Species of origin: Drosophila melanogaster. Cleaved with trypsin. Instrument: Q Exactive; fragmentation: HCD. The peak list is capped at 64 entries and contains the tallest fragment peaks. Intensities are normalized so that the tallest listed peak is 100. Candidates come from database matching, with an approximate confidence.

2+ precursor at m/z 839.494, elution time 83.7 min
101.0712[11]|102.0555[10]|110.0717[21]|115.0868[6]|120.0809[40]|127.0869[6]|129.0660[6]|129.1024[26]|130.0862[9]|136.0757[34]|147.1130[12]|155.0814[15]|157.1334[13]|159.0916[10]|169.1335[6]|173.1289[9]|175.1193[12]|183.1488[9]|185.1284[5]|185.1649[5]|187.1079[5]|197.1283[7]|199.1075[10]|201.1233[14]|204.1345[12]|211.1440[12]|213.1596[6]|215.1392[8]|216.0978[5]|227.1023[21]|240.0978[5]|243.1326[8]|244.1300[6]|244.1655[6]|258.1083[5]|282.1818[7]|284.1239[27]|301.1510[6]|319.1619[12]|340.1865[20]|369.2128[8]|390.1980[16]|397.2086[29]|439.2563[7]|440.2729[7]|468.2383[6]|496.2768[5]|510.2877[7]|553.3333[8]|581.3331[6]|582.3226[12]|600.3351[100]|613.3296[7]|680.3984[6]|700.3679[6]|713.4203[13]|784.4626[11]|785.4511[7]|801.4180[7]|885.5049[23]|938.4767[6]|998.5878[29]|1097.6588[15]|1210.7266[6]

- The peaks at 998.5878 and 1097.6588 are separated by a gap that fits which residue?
  Gap: 99.0710 | Match: valine (V) | Residue mass: 99.0684

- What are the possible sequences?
  ALGPELVLTAIPLADGK
Assignment confidence: 99%

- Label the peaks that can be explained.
  147.11 y1 | 204.13 y2 | 319.16 y3 | 390.20 y4 | 600.34 y6 | 713.42 y7 | 784.46 y8 | 885.50 y9 | 998.59 y10 | 1097.66 y11 | 185.13 b2 | 581.33 b6 | 680.40 b7 | 129.10 y1-H2O | 130.09 y1-NH3 | 187.11 y2-NH3 | 301.15 y3-H2O | 582.32 y6-H2O | 157.13 a2 | 553.33 a6 | 282.18 int AIP | 284.12 int GPE | 340.19 int PEL | 397.21 int LGPE | 439.26 int PELV | 102.06 Imm-E